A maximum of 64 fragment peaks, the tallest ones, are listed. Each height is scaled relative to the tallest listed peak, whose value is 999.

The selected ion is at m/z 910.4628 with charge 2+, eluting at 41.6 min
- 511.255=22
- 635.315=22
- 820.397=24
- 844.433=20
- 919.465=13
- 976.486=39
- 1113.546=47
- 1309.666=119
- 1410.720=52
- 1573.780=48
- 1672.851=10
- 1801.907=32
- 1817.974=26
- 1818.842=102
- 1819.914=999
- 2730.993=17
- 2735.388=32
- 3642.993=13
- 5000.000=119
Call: FVYTPVHGVGQPYAER (99%)
Modifications: none
Formula: C85H122N22O23
Theoretical neutral mass: 1818.9053 Da
Share of listed intensity explained: 81%
Bond coverage: 9 of 15
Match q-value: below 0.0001
Neutral mass: 1818.911 Da
Order not fixed by the main ion series: P5-V6, G10-Q11, P12-R16
Ion assignments:
b4+ 511.255
y5+ 635.315
y7+ 820.397
b7+ 844.433
y8+ 919.465
y9+ 976.486
y10+ 1113.546
y12+ 1309.666
y13+ 1410.720
y14+ 1573.780
y15+ 1672.851
parent+ 1819.914

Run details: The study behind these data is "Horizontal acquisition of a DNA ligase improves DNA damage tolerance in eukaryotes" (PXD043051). The sample analysed here came from Adineta vaga. Sample details: material: whole animal soluble protein extract. The digestion used trypsin. The data come from timsTOF Pro.